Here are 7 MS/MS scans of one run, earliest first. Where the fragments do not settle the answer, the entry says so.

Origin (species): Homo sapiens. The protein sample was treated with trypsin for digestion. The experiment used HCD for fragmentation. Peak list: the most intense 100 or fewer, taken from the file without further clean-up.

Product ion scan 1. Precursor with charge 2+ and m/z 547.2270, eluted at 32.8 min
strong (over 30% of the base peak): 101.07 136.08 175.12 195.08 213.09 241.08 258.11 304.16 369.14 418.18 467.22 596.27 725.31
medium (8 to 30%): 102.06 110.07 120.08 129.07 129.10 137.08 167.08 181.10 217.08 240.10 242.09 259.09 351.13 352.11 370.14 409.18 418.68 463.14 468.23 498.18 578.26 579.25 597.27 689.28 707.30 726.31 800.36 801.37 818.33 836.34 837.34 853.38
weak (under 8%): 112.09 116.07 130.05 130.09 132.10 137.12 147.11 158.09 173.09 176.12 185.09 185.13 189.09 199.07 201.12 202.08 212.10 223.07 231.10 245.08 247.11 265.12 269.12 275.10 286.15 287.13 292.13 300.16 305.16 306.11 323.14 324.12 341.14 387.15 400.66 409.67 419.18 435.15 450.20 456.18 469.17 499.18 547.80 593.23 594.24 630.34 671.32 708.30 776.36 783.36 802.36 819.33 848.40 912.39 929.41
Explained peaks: 101.07: Q immonium, 102.06: E immonium, 112.09: R-NH3 immonium, 136.08: Y immonium, 137.08: Y immonium isotope, 158.09: y(1)-NH3, 175.12: y(1), 176.12: y(1) isotope, 213.09: a(2), 223.07: b(2)-H2O, 231.10: EE-CO internal, 240.10: EQ-H2O internal, 241.08: b(2), 242.09: b(2) isotope, 258.11: EQ internal, 259.09: EE internal, 286.15: y(2)-H2O, 287.13: y(2)-NH3, 304.16: y(2), 305.16: y(2) isotope, 341.14: a(3), 351.13: b(3)-H2O, 352.11: b(3)-NH3, 369.14: b(3), 370.14: b(3) isotope, 387.15: EQE internal, 418.18: y(6)-H2O 2+, 418.68: y(6)-H2O 2+ isotope, 419.18: y(6)-H2O 2+ 2nd isotope, 450.20: y(3)-NH3, 467.22: y(3), 468.23: y(3) isotope, 498.18: b(4), 499.18: b(4) isotope, 578.26: y(4)-H2O, 596.27: y(4), 597.27: y(4) isotope, 707.30: y(5)-H2O, 708.30: y(5)-H2O isotope, 725.31: y(5), 726.31: y(5) isotope, 836.34: y(6)-NH3, 837.34: y(6)-NH3 isotope, 853.38: y(6)
Candidate peptides: {"[-17.0265]-QEQEEYER": 0.99}
PTMs: cyclisation to pyroglutamate on the N-terminus; Formula: C45H64N12O20; Calculated monoisotopic mass: 1092.4360 Da; Precursor mass error: +3.2 ppm; Protein match: Unconventional myosin-Ig (MYO1G, B0I1T2)

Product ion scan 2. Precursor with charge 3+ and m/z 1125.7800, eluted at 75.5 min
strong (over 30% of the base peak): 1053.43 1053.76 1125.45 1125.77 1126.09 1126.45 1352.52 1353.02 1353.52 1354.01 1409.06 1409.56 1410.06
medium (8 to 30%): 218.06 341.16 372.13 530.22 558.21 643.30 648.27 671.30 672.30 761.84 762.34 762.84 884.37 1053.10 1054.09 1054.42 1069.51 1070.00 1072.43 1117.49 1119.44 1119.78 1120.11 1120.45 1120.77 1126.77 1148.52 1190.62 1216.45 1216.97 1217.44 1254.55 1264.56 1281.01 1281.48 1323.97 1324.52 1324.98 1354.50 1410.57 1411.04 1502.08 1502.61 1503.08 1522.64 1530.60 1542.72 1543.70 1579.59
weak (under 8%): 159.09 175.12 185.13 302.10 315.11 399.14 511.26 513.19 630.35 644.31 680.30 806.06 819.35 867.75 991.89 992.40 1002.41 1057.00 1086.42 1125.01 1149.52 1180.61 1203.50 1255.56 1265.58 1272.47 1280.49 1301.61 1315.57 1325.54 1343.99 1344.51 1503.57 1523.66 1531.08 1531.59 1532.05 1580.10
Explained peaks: 159.09: W immonium, 175.12: y(1), 218.06: b(2), 315.11: b(3), 341.16: PGW internal, 372.13: b(4), 511.26: PGWLG internal, 530.22: a(5), 558.21: b(5), 648.27: y(5), 671.30: b(6), 672.30: b(6) isotope, 680.30: y(11) 2+, 761.84: y(12) 2+, 762.34: y(12) 2+ isotope, 762.84: y(12) 2+ 2nd isotope, 819.35: y(13) 2+, 991.89: y(16) 2+, 1002.41: y(8)-NH3, 1086.42: b(18) 2+, 1119.44: precursor-H2O 3+, 1119.78: precursor-H2O 3+ isotope, 1120.11: precursor-H2O 3+ 2nd isotope, 1120.45: precursor-H2O 3+ 3rd isotope, 1203.50: y(10), 1216.45: y(19) 2+, 1280.49: y(20) 2+, 1343.99: y(22)-NH3 2+, 1352.52: y(22) 2+, 1353.02: y(22) 2+ isotope, 1353.52: y(22) 2+ 2nd isotope, 1354.01: y(22) 2+ 3rd isotope, 1409.06: y(23) 2+, 1409.56: y(23) 2+ isotope, 1410.06: y(23) 2+ 2nd isotope, 1410.57: y(23) 2+ 3rd isotope, 1502.08: y(24) 2+, 1522.64: y(12), 1523.66: y(12) isotope, 1530.60: y(25) 2+
Candidate peptides: {"C[+57.0215]GPGWLGSQC[+57.0215]EC[+57.0215]SEEDYRPSQQDEC[+57.0215]SPR via the M+1 peak": 0.90}
PTMs: carbamidomethylation on C1, carbamidomethylation on C10, carbamidomethylation on C12 and carbamidomethylation on C25; Formula: C134H200N42O53S4; Calculated monoisotopic mass: 3373.3129 Da; Protein match: Integrin beta-3 (ITGB3, P05106)

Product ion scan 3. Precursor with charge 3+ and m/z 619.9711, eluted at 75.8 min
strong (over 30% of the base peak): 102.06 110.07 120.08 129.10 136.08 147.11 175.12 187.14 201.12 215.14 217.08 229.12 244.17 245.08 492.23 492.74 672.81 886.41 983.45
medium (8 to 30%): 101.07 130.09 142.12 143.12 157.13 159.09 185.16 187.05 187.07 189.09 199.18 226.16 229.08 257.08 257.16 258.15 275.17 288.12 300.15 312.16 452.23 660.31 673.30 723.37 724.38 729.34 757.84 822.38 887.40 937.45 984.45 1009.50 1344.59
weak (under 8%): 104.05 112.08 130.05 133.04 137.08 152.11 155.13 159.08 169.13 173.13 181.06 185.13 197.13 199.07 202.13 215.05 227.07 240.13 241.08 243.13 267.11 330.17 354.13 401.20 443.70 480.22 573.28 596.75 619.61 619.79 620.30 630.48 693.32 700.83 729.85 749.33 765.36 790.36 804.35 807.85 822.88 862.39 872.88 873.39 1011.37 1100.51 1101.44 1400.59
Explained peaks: 102.06: E immonium, 110.07: H immonium, 129.10: y(1)-H2O, 130.09: y(1)-NH3, 136.08: Y immonium, 137.08: Y immonium isotope, 147.11: y(1), 187.14: a(2), 197.13: b(2)-H2O, 215.14: b(2), 226.16: y(2)-H2O, 244.17: y(2), 288.12: TDA internal, 300.15: DAI internal, 312.16: b(3)-H2O, 330.17: b(3), 401.20: b(4), 480.22: VHEN internal, 672.81: y(11) 2+, 723.37: y(6), 724.38: y(6) isotope, 729.34: y(12) 2+, 729.85: y(12) 2+ isotope, 749.33: b(13)-H2O 2+, 807.85: b(14) 2+, 822.38: y(14) 2+, 822.88: y(14) 2+ isotope, 1100.51: y(9), 1344.59: y(11)
Candidate peptides: {"LTDAIDEYDVHENVPK": 0.99}
PTMs: none; Formula: C81H124N20O30; Calculated monoisotopic mass: 1856.8792 Da; Precursor mass error: +6.6 ppm; Protein match: Spatacsin (SPG11, Q96JI7)

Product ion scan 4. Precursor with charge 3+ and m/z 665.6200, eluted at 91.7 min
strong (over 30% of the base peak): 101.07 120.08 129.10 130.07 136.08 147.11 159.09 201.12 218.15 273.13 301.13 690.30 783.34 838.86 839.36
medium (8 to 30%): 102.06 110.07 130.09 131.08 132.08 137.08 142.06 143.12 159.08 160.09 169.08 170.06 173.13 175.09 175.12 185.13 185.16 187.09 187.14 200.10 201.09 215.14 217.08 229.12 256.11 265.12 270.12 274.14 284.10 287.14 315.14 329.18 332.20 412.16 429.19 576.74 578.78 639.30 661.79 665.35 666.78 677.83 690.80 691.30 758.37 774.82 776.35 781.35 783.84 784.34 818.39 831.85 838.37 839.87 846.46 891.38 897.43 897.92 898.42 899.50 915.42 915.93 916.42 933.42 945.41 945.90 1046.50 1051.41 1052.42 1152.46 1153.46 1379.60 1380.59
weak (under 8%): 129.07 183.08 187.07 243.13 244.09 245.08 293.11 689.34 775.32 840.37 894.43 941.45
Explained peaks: 101.07: Q immonium, 102.06: E immonium, 110.07: H immonium, 129.10: y(1)-H2O, 130.09: y(1)-NH3, 136.08: Y immonium, 137.08: Y immonium isotope, 147.11: y(1), 159.09: W immonium, 160.09: W immonium isotope, 183.08: EA-H2O internal, 187.14: LT-CO internal, 201.09: EA internal, 201.12: y(2)-NH3, 215.14: LT internal, 218.15: y(2), 265.12: YE-CO internal, 273.13: a(2), 274.14: a(2) isotope, 284.10: b(2)-NH3, 293.11: YE internal, 301.13: b(2), 315.14: WQ internal, 329.18: y(3)-H2O, 412.16: b(3)-NH3, 429.19: b(3), 576.74: y(9) 2+, 639.30: y(5), 661.79: y(11) 2+, 690.30: y(12) 2+, 690.80: y(12) 2+ isotope, 691.30: y(12) 2+ 2nd isotope, 774.82: y(13)-NH3 2+, 775.32: y(13)-NH3 2+ isotope, 776.35: y(6), 783.34: y(13) 2+, 783.84: y(13) 2+ isotope, 784.34: y(13) 2+ 2nd isotope, 838.37: y(14)-H2O 2+, 838.86: y(14)-NH3 2+, 839.36: y(14)-NH3 2+ isotope, 891.38: y(7), 1051.41: y(8), 1052.42: y(8) isotope, 1152.46: y(9), 1153.46: y(9) isotope, 1379.60: y(12), 1380.59: y(12) isotope
Candidate peptides: {"NWQWGGLTC[+57.0215]DHYEEAK via the M+1 peak": 0.90}
PTMs: carbamidomethylation on C9; Formula: C88H120N24O28S; Calculated monoisotopic mass: 1992.8425 Da; Protein match: Scavenger receptor cysteine-rich type 1 protein M130 (CD163, Q86VB7)

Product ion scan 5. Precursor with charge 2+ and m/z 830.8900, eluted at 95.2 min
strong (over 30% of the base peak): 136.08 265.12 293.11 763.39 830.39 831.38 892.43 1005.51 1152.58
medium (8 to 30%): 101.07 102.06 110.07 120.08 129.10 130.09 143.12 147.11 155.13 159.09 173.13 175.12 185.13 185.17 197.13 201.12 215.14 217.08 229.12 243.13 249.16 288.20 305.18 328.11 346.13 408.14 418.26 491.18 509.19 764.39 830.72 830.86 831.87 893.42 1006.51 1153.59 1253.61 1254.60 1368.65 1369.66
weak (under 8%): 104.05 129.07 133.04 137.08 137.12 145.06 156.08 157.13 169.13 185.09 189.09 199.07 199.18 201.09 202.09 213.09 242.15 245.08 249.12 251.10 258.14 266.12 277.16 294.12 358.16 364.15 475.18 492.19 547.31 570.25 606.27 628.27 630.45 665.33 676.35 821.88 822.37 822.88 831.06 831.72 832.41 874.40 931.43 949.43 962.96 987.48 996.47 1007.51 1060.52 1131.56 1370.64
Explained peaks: 102.06: E immonium, 120.08: F immonium, 129.10: y(1)-H2O, 130.09: y(1)-NH3, 136.08: Y immonium, 137.08: Y immonium isotope, 147.11: y(1), 189.09: DT-CO internal, 199.07: DT-H2O internal, 215.14: LE-CO internal, 217.08: DT internal, 243.13: LE internal, 245.08: ED internal, 249.12: TF internal, 265.12: a(2), 266.12: a(2) isotope, 293.11: b(2), 294.12: b(2) isotope, 305.18: y(3), 364.15: DTF internal, 408.14: b(3), 418.26: y(4), 491.18: b(4)-H2O, 492.19: b(4)-H2O isotope, 509.19: b(4), 547.31: y(5), 676.35: y(6), 763.39: y(7), 764.39: y(7) isotope, 821.88: precursor-H2O 2+, 822.37: precursor-H2O 2+ isotope, 892.43: y(8), 1005.51: y(9), 1006.51: y(9) isotope, 1007.51: y(9) 2nd isotope, 1152.58: y(10), 1153.59: y(10) isotope, 1368.65: y(12), 1369.66: y(12) isotope
Candidate peptides: {"YEDTFLESEEIGTK": 0.90}
PTMs: none; Formula: C73H109N15O29; Calculated monoisotopic mass: 1659.7516 Da; Precursor mass error: +8.4 ppm; Protein match: Methyl-CpG-binding domain protein 4 (MBD4, O95243)

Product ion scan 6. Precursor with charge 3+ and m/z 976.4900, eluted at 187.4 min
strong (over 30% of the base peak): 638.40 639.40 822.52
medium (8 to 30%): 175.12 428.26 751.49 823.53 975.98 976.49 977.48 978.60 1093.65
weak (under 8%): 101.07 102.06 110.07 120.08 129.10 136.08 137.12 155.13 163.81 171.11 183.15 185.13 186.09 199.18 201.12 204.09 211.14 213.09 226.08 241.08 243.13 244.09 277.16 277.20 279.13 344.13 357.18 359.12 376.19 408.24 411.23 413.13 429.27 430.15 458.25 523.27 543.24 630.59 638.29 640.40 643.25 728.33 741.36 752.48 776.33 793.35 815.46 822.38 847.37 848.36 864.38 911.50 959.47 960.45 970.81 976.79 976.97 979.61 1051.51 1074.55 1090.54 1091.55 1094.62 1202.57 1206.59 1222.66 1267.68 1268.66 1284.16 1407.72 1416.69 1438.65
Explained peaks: 101.07: Q immonium, 102.06: E immonium, 120.08: F immonium, 171.11: VA internal, 175.12: y(1), 183.15: IP-CO internal, 185.13: LA internal, 186.09: GQ internal, 211.14: IP internal, 244.09: DQ internal, 344.13: b(3)-H2O, 411.23: y(4)-NH3, 428.26: y(4), 429.27: y(4) isotope, 430.15: DQDA internal, 638.40: y(6), 639.40: y(6) isotope, 640.40: y(6) 2nd isotope, 751.49: y(7), 776.33: b(7)-NH3, 793.35: b(7), 822.52: y(8), 823.53: y(8) isotope, 847.37: b(8)-NH3, 864.38: b(8), 959.47: b(9)-H2O, 960.45: b(9)-NH3, 978.60: y(10), 1090.54: b(10), 1091.55: b(10) isotope, 1093.65: y(11), 1222.66: y(12)
Candidate peptides: {"MTEFGNLALIDQDAGQEDGVAIPLPGVR via the M+1 peak": 0.40, "MTEFGNLALIDQ[+0.9840]DAGQEDGVAIPLPGVR": 0.25, "MTEFGNLALIDQDAGQ[+0.9840]EDGVAIPLPGVR": 0.25}
Protein match: Periodic tryptophan protein 2 homolog (PWP2, Q15269)

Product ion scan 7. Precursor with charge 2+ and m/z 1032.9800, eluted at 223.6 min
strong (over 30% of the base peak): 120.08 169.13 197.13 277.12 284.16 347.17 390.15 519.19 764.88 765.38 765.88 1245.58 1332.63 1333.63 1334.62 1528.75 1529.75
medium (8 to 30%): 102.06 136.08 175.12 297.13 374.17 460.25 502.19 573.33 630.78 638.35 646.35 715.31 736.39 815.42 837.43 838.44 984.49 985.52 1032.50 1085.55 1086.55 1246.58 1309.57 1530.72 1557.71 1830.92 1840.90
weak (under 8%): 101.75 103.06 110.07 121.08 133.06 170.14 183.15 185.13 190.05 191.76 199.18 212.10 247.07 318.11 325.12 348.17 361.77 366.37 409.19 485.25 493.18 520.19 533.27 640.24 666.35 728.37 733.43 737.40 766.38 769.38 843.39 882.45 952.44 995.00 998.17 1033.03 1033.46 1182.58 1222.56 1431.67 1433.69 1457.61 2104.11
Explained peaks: 102.06: a(1), 120.08: F immonium, 121.08: F immonium isotope, 136.08: Y immonium, 169.13: PV-CO internal, 170.14: PV-CO internal isotope, 175.12: y(1), 197.13: PV internal, 277.12: FE internal, 284.16: PVS internal, 347.17: y(3), 348.17: y(3) isotope, 374.17: FEP internal, 390.15: b(3)-H2O, 460.25: y(4), 519.19: b(4)-H2O, 520.19: b(4)-H2O isotope, 573.33: y(5), 715.31: b(6)-H2O, 736.39: y(6), 737.40: y(6) isotope, 764.88: y(13) 2+, 765.38: y(13) 2+ isotope, 765.88: y(13) 2+ 2nd isotope, 766.38: y(13) 2+ 3rd isotope, 837.43: y(7), 838.44: y(7) isotope, 984.49: y(8), 1085.55: y(9), 1086.55: y(9) isotope, 1245.58: y(10), 1246.58: y(10) isotope, 1332.63: y(11), 1333.63: y(11) isotope, 1431.67: y(12), 1528.75: y(13), 1529.75: y(13) isotope
Candidate peptides: {"Q[+0.9840]MFEPVSC[+57.0215]TFTYLLGDR": 0.60, "QMFEPVSC[+57.0215]TFTYLLGDR via the M+1 peak": 0.40}
Protein match: Persulfide dioxygenase ETHE1, mitochondrial (ETHE1, O95571)